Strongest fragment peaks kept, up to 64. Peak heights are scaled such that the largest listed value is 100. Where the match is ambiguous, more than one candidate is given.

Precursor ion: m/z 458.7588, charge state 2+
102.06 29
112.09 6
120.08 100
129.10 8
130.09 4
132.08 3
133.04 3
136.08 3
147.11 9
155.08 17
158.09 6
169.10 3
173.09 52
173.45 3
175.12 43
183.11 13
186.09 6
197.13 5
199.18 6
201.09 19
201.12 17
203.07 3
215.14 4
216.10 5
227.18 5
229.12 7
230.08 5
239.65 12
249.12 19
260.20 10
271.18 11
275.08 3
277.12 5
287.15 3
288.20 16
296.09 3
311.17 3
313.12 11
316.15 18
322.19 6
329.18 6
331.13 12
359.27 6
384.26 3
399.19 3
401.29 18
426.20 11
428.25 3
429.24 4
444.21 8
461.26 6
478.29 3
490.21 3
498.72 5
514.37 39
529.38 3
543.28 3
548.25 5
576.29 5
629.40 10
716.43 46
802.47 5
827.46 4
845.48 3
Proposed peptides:
  AESDLILR (99%)
Matched intensity: 46%
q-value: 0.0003
Organism: Fusobacterium nucleatum
Precursor neutral mass: 915.503 Da
Stretches of unproven order: none
Fragment ions: 173.09 = a2; 716.43 = y6; 175.12 = y1; 514.37 = y4; 102.06 = immonium E; 201.09 = b2; 401.29 = y3; 316.15 = internal-SDL; 288.20 = y2; 271.18 = y2-NH3; 629.40 = y5; 158.09 = y1-NH3; 112.09 = immonium R-NH3; 429.24 = internal-SDLI; 827.46 = y7-H2O; 845.48 = y7; 384.26 = y3-NH3

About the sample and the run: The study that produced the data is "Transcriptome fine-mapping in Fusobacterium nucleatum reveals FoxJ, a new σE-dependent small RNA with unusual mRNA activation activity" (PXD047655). The sample material stems from Fusobacterium nucleatum subsp. nucleatum ATCC 23726. Experimental condition: strain: ATCC 23726; material: cells; genome: NZ_CP028109.1. Enzyme used for proteolysis: trypsin. MS instrument: Orbitrap Fusion | fragmentation: HCD.